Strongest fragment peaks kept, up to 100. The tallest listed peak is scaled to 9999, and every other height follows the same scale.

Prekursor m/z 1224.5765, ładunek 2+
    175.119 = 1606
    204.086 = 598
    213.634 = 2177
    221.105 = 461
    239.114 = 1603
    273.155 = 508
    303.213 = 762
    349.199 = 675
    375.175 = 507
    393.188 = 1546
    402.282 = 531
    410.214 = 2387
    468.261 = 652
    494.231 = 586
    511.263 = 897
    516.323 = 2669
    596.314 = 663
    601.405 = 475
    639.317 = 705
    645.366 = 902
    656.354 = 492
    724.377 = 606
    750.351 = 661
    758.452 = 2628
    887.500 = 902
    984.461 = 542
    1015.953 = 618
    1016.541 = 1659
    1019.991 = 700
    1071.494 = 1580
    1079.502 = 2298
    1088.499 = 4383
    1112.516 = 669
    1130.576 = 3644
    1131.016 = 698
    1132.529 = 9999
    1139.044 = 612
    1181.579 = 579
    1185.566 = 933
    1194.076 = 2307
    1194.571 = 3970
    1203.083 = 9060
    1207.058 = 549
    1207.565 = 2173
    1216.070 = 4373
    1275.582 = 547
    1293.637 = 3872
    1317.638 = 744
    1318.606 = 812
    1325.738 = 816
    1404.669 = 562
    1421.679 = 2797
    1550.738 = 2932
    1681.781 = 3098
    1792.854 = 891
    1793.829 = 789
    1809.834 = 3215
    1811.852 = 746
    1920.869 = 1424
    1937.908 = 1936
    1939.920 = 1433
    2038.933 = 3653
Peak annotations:
- 303.21: y2+ +RK
- 402.28: y3+ +V
- 516.32: y4+ +N
- 645.37: y5+ +E
- 758.45: y6+ +L
- 887.50: y7+ +E
- 1016.54: y8+ +E
- 1130.58: y9+ +N
- 1293.64: y10+ +Y
- 1421.68: y11+ +Q
- 1550.74: y12+ +E
- 1681.78: y13+ +M
- 1809.83: y14+ +Q
- 1937.91: y15+ +Q
- 2038.93: y16+ +T
- 1019.99: y16++
- 1088.50: y17++ +H
- 273.16: b2+ +TK[Carbamyl]
- 410.21: b3+ +H
- 511.26: b4+ +T
- 639.32: b5+ +Q
- 1404.67: y11-NH3+
- 1920.87: y15-NH3+
- 1079.50: y17-H2O++
- 393.19: b3-NH3+
- 494.23: b4-NH3+
- 750.35: b6-NH3+
- 1216.07: parent-NH3++
- 239.11: internal HT
Suggested sequence: TK[Carbamyl]HTQQMEQYNEELENVRK [moderate, 80%]; or [Carbamyl]-TKHTQQMEQYNEELENVRK [very low, 10%]
The site of the modification is ambiguous.
Measured neutral mass: 2447.138 Da

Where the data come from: Taxon: Dreissena polymorpha. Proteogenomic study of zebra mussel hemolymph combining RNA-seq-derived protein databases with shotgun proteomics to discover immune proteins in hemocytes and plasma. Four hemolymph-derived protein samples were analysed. Protease used: trypsin. Measurements were performed with Q Exactive as the instrument.